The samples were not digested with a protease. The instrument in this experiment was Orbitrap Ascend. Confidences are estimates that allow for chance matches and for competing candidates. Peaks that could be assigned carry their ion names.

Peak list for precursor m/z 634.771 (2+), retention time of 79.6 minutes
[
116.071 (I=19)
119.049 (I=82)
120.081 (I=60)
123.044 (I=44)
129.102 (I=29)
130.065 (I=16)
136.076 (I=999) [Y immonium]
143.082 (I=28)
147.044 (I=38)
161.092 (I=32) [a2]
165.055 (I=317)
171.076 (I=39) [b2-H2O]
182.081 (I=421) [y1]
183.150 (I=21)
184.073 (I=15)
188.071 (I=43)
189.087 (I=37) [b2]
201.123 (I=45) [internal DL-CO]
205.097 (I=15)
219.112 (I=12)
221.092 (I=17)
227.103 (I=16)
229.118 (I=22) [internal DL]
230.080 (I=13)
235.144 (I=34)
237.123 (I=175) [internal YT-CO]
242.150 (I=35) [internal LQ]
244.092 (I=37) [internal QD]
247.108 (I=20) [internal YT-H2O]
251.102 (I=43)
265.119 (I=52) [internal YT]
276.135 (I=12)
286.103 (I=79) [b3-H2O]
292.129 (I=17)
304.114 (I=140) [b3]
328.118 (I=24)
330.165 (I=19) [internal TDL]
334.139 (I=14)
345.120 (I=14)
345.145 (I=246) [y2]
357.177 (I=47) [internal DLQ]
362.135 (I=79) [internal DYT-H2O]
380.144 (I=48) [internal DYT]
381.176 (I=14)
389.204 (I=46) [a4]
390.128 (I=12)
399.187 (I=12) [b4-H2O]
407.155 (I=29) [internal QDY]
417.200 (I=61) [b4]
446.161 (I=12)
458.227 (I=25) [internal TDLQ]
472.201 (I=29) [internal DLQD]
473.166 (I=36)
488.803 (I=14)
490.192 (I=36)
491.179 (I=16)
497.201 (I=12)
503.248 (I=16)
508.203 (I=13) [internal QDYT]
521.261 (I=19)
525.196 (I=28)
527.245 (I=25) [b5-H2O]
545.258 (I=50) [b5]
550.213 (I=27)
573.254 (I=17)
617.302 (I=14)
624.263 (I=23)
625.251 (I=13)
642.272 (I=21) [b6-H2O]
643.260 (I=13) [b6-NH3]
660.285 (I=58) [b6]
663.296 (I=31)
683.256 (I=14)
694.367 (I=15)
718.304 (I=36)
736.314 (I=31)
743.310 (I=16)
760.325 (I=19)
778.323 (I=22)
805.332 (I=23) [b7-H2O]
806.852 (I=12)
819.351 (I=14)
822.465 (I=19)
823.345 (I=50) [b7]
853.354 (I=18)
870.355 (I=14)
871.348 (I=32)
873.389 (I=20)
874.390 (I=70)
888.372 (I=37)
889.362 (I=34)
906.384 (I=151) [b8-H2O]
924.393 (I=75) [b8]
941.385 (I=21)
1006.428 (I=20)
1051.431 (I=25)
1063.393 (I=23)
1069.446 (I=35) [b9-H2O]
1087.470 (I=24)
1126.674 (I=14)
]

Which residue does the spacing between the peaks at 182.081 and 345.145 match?
The spacing comes out at 163.064. That corresponds to tyrosine (Y), residue mass 163.063.

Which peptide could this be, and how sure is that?
STDLQDYTYY [very high]

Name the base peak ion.
The peak at m/z 136.076 comes from Y immonium, that is, the immonium ion of tyrosine.

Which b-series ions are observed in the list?
b2, b3, b4, b5, b6, b7 and b8.